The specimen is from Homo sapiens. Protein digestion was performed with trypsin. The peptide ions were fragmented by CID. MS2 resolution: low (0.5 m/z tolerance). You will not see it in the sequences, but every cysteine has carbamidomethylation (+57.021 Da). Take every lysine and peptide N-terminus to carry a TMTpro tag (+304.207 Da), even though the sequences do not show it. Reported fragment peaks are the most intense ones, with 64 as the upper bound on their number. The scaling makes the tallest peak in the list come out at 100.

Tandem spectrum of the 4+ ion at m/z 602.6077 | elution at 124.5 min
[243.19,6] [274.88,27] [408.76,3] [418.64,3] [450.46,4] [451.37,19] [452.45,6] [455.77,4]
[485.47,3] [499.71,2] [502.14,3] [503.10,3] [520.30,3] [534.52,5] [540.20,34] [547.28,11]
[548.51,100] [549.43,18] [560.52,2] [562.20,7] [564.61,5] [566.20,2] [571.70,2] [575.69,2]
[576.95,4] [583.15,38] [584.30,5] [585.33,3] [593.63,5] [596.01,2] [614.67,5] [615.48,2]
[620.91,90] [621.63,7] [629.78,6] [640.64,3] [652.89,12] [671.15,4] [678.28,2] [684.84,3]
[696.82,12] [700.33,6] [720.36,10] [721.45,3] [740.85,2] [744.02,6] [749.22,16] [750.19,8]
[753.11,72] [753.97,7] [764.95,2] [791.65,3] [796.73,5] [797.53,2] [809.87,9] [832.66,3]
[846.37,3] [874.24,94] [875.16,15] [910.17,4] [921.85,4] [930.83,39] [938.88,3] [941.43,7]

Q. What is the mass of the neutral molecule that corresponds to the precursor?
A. The neutral mass is 2406.402 Da, from (m/z − 1.00728) × 4.

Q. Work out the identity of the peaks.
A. 548.51 (y2), 874.24 (b13++), 753.11 (b11++), 930.83 (b14++), 274.88 (y2++), 451.37 (y1), 549.43 (y2 isotope), 696.82 (b10++), 809.87 (b12++)

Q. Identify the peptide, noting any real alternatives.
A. DLEHPLLPDGILEIPK
Reliability: 90%
Competing matches: n/a

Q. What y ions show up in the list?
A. y1 and y2.

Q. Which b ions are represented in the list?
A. b10, b11, b12, b13 and b14.

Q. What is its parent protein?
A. RecQ-mediated genome instability protein 1 (RMI1, Q9H9A7), residues 63 to 78.